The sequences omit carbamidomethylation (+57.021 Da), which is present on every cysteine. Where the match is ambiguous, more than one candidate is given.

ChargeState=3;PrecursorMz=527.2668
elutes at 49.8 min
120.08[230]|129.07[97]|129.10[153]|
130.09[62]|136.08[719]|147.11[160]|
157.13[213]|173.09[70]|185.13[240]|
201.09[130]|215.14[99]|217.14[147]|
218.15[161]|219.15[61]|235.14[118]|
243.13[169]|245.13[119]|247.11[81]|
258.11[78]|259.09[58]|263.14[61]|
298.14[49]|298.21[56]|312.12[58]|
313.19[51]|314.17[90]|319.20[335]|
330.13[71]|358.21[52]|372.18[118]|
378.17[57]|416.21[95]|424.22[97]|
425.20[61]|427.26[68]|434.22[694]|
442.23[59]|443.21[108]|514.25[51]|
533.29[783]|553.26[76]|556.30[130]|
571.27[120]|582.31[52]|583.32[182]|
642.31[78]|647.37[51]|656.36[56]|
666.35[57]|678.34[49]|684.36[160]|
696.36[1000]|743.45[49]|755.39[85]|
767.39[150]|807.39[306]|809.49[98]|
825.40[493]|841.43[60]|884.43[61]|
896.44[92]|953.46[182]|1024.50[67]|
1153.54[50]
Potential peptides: {"LALEEAGAEYVDTAK": "secure, 99%"}
Formula: C69H110N16O26
Calculated monoisotopic mass: 1578.7777 Da
Share of listed intensity explained: 80%
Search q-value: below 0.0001
Fragment matches: 696.36 is y6; 533.29 is y5; 136.08 is immonium Y; 434.22 is y4; 825.40 is y7; 319.20 is y3; 807.39 is y7-H2O; 185.13 is b2; 157.13 is a2; 953.46 is y9; 243.13 is internal LE; 218.15 is y2; 684.36 is b7; 147.11 is y1; 129.10 is y1-H2O; 556.30 is b5; 201.09 is internal EA; 235.14 is internal YV-CO; 372.18 is internal LEE; 443.21 is internal ALEE; 215.14 is internal LE-CO; 129.07 is internal AG; 416.21 is y4-H2O; 896.44 is y8; 314.17 is internal ALE; 755.39 is b8; 258.11 is internal EAG; 330.13 is internal EEA; 173.09 is internal TA; 427.26 is b4; 1024.50 is y10; 130.09 is y1-NH3; 884.43 is b9; 263.14 is internal YV; 312.12 is internal EEA-H2O; 259.09 is internal EE; 378.17 is internal YVD; 666.35 is b7-H2O; 656.36 is a7; 298.21 is b3; 1153.54 is y11; 678.34 is y6-H2O

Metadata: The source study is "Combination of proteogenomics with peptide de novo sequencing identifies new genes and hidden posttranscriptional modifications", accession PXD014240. Derived from Sordaria macrospora. Sample details: strain: R19027 (wild type); genotype: wild type; genome: PRJNA391581; material: mycelium; time: 7 days; medium: BMM liquid medium; method: trypsin digestion, pH 8. Proteins were cut into peptides with trypsin.